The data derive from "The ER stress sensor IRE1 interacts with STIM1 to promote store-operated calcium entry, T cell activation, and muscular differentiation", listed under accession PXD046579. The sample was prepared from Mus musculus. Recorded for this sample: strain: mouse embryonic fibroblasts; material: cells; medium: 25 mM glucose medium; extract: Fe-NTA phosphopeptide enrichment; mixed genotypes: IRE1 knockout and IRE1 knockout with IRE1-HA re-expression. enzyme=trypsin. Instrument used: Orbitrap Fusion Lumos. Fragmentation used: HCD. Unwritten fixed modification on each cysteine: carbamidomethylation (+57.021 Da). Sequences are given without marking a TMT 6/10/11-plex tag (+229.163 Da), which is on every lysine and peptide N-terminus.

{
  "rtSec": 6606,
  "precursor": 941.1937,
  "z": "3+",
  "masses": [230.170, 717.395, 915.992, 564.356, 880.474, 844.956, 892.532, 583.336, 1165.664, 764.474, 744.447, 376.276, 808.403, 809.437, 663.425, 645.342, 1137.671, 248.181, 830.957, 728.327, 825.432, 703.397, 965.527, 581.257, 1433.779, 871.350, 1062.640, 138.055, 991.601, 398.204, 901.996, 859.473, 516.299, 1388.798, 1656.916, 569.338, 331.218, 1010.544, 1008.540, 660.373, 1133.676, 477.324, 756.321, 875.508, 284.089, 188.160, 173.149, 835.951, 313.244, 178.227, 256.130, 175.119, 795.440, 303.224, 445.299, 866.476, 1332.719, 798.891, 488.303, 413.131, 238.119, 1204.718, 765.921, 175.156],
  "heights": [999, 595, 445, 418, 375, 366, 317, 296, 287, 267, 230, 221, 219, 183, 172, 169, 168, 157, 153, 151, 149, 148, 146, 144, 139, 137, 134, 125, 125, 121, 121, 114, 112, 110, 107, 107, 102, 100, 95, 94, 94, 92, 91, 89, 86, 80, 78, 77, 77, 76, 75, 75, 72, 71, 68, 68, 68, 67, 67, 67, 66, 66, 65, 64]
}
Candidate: TGQEYKPGNPSAAAVQTVSTK
Confidence: 99%
Modified residues: only the fixed ones
Elemental formula: C115[13C]12H208N29[15N]3O39
Calculated mass: 2820.5590 Da
Precursor mass error: +0.1 ppm
Matched intensity: 72%
Bonds covered: 18 of 20
Organism: Mus musculus
Marked peaks:
230.170	intact tag
238.119	PSA-H2O internal
256.130	PSA internal
303.224	a1
331.218	b1
376.276	y1
398.204	PSAAA internal
477.324	y2
488.303	a3
516.299	b3
564.356	y3
583.336	b6++
645.342	b4
660.373	b8++
663.425	y4
717.395	b9++
764.474	y5
765.921	b10++
808.403	b5
809.437	b11++
835.951	b12-H2O++
844.956	b12++
875.508	y6-NH3
880.474	b13++
892.532	y6
915.992	b14++
965.527	b15++
991.601	y7
1062.640	y8
1133.676	y9
1137.671	a6
1165.664	b6
1204.718	y10
1388.798	y12
1433.779	b9
1656.916	y15